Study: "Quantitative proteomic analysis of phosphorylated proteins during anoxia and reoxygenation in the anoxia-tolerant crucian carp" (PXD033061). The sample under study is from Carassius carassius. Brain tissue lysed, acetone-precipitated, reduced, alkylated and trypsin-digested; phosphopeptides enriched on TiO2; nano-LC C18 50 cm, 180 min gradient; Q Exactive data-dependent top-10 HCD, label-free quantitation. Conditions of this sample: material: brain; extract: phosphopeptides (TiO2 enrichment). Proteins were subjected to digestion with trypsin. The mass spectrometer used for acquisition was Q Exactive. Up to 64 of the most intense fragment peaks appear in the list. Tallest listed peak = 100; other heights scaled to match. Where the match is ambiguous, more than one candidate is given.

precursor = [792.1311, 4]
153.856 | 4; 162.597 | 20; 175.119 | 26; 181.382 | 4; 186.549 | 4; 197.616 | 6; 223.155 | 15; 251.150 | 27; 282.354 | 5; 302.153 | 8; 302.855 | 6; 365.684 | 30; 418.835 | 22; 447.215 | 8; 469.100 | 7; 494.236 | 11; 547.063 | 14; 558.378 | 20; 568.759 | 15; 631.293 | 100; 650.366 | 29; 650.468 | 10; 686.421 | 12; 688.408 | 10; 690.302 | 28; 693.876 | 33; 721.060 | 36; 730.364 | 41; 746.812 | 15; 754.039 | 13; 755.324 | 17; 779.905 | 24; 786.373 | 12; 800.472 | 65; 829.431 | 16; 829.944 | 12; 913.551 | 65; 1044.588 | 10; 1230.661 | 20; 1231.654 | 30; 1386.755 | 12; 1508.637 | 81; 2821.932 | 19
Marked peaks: {"175.12": "y1", "558.38": "y5", "686.42": "y6", "800.47": "y7", "913.55": "y8", "1044.59": "y9", "1230.66": "y11", "1386.76": "y13", "693.88": "y13++", "779.91": "y15++", "829.43": "y16++", "251.15": "b2", "494.24": "b5", "631.29": "b6", "730.36": "b7", "365.68": "b7++", "447.22": "b8++", "568.76": "b10++", "690.30": "b12++", "1508.64": "b13", "223.16": "a2", "1231.65": "y11 M+1"}
Peptide: HIDGAHVYENENEVGDGVDAMINQGVVKR
How sure: 99%
Alternatives: -
Chemical formula: C133H209N41O47S; Error: +0.2 ppm; Share of listed intensity explained: 72%; Cleavages seen: 17 of 28; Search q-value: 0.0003